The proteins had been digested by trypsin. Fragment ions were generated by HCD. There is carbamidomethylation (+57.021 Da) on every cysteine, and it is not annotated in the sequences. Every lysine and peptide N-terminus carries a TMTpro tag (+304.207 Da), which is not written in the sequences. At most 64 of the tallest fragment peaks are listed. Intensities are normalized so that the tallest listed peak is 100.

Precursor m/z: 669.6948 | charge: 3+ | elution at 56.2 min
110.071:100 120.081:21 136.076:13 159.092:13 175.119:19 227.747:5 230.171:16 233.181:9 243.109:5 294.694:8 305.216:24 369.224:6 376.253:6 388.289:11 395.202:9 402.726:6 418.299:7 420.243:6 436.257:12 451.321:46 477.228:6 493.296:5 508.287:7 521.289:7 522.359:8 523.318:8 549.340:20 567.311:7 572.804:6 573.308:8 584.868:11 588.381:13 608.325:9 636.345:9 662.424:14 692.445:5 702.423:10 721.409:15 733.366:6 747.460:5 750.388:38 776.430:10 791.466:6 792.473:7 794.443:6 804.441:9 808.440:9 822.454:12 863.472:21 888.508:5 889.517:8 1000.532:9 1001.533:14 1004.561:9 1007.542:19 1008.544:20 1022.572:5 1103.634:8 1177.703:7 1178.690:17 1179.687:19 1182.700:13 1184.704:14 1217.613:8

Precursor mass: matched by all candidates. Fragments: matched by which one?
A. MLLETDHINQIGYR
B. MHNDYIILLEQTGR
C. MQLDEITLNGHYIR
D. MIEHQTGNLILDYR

Which one? A, MLLETDHINQIGYR.

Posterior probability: 0.99
Ions assigned:
175.119  y1
395.202  y3
508.287  y4
636.345  y5
750.388  y6
863.472  y7
1000.532  y8
436.257  b1
549.340  b2
662.424  b3
791.466  b4
1007.542  b6
572.804  b7^2+
733.366  y6-NH3
110.071  Imm-H
136.076  Imm-Y
305.216  whole tag
573.308  b7^2+ isotope
1008.544  b6 isotope